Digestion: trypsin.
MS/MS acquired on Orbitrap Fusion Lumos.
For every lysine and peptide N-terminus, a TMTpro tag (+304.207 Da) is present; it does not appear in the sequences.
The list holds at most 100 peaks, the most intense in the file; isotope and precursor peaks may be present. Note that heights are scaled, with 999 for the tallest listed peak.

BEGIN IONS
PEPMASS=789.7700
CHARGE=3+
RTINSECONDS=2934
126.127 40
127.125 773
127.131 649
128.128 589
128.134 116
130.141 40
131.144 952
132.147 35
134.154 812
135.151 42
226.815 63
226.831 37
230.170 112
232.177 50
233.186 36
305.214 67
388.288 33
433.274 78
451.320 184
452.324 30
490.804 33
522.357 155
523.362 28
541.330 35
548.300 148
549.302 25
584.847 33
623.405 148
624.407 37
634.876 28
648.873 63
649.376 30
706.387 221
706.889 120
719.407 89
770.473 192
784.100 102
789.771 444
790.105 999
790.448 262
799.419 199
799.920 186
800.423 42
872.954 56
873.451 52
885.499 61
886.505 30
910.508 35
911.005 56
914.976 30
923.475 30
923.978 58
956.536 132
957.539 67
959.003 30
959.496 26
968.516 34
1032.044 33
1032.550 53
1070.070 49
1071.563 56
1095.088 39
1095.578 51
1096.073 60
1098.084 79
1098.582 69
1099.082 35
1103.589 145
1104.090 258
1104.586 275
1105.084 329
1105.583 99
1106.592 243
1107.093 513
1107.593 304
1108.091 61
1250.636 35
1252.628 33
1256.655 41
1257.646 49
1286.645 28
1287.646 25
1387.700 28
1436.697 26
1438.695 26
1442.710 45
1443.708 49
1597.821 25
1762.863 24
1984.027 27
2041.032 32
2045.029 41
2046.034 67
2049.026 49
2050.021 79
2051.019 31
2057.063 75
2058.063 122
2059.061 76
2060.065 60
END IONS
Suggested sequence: QDKTSQDADFTAK
Probability: 99%
Calculated mass: 2366.2899 Da | Bonds covered: 12 of 12 | Order not fixed by the main ion series: none
Annotated peaks:
  451.32 y1 +K
  522.36 y2 +A
  623.41 y3 +T
  770.47 y4 +F
  885.50 y5 +D
  956.54 y6 +A
  1071.56 y7 +D
  1286.65 y9 +SQ
  1387.70 y10 +T
  910.51 y11^2 +K
  433.27 b1 +Q
  548.30 b2 +D
  490.80 b3^2 +K
  541.33 b4^2 +T
  584.85 b5^2 +S
  648.87 b6^2 +Q
  706.39 b7^2 +D
  1597.82 b9 +AD
  799.42 b9^2
  872.95 b10^2 +F
  923.48 b11^2 +T
  959.00 b12^2 +A
  784.10 prec-NH3^3
  789.77 prec^3
  305.21 intact tag
  126.13 reporter
  127.13 reporter
  127.13 reporter
  128.13 reporter
  128.13 reporter
  130.14 reporter
  131.14 reporter
  132.15 reporter
  134.15 reporter
  135.15 reporter
  452.32 y1+i
  523.36 y2+i
  549.30 b2+i
  624.41 y3+i
  649.38 b6^2+i
  706.89 b7^2+i
  790.11 prec^3+i
  799.92 b9^2+i
  800.42 b9^2+2i
  873.45 b10^2+i
  886.51 y5+i
  911.01 y11^2+i
  923.98 b11^2+i
  957.54 y6+i
  959.50 b12^2+i
  1287.65 y9+i